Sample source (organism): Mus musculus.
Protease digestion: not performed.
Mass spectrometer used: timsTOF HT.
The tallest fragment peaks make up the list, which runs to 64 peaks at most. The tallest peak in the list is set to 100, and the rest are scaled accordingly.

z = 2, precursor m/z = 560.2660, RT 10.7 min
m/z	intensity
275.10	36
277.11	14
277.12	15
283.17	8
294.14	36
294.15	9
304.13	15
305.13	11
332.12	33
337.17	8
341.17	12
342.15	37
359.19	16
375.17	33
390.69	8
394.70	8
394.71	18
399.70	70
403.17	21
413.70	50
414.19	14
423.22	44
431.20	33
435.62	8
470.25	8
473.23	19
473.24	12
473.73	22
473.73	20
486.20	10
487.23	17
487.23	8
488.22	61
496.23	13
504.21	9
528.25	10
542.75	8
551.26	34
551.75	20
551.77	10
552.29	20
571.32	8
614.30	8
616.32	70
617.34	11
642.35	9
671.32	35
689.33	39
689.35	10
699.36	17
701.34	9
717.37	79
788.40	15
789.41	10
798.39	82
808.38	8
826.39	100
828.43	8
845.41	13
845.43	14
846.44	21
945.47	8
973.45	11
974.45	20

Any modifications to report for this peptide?
Yes, it is modified: cyclisation to pyroglutamate on the N-terminus.

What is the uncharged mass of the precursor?
Neutral mass: 1118.517 Da; formula: (m/z − 1.00728) × 2.

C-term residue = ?
Glutamine (Q)

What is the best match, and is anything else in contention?
1) [Gln->pyro-Glu]-QYGATKGHFQ (confidence 99%)

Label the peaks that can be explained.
{"275.10": "b2", "277.12": "y2-NH3", "294.14": "y2", "304.13": "a3", "332.12": "b3", "342.15": "int. GHF", "359.19": "y6 2+", "375.17": "a4", "394.71": "y7 2+", "403.17": "b4", "413.70": "b8 2+", "423.22": "y8 2+", "431.20": "y3", "470.25": "int. KGHF", "486.20": "b5-H2O", "487.23": "b9 2+", "488.22": "y4", "496.23": "y9-NH3 2+", "504.21": "b5", "551.26": "parent-H2O 2+", "551.75": "parent-NH3 2+", "614.30": "b6-H2O", "616.32": "y5", "671.32": "b7-H2O", "689.33": "b7", "699.36": "y6-H2O", "717.37": "y6", "788.40": "y7", "798.39": "a8", "808.38": "b8-H2O", "826.39": "b8", "845.43": "y8", "973.45": "b9"}